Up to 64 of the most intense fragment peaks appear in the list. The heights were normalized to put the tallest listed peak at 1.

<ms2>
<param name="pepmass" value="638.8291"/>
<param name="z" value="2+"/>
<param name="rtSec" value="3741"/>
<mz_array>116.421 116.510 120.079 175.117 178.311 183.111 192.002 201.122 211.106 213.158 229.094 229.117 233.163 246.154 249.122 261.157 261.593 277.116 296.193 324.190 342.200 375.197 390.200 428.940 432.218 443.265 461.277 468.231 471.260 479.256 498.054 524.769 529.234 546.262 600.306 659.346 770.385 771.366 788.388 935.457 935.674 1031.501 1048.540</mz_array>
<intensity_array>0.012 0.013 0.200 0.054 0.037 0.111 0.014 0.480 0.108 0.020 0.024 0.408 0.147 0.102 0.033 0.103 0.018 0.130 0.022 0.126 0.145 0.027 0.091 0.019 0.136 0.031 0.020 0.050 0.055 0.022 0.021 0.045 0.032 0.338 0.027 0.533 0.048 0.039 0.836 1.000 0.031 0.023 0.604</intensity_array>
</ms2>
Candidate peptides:
- EVLFELNGEAR, probability 99%
Modified residues: none
Formula: C56H89N15O19
Share of listed intensity explained: 94%
Bonds covered: 9 of 10
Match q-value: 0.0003
Order not shown by the fragments: E1-V2
Annotated peaks:
120.079  F immonium
175.117  y(1)
201.122  a(2)
211.106  b(2)-H2O
213.158  int. VL
229.117  b(2)
233.163  int. LF-CO
246.154  y(2)
249.122  int. FE-CO
261.157  int. LF
277.116  int. FE
324.190  b(3)-H2O
342.200  b(3)
375.197  y(3)
390.200  int. LFE
432.218  y(4)
468.231  y(8) 2+
471.260  b(4)-H2O
524.769  y(9) 2+
529.234  y(5)-NH3
546.262  y(5)
600.306  b(5)-H2O
659.346  y(6)
770.385  y(7)-H2O
771.366  y(7)-NH3
788.388  y(7)
935.457  y(8)
1031.501  b(9)
1048.540  y(9)

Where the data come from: The study's record names Yarrowia lipolytica and Rhodotorula toruloides. Conditions of this sample: strain: IFO0880; material: cells; method: label-free data-dependent acquisition, Orbitrap Fusion Lumos. Digest: trypsin. The fragmentation method was HCD.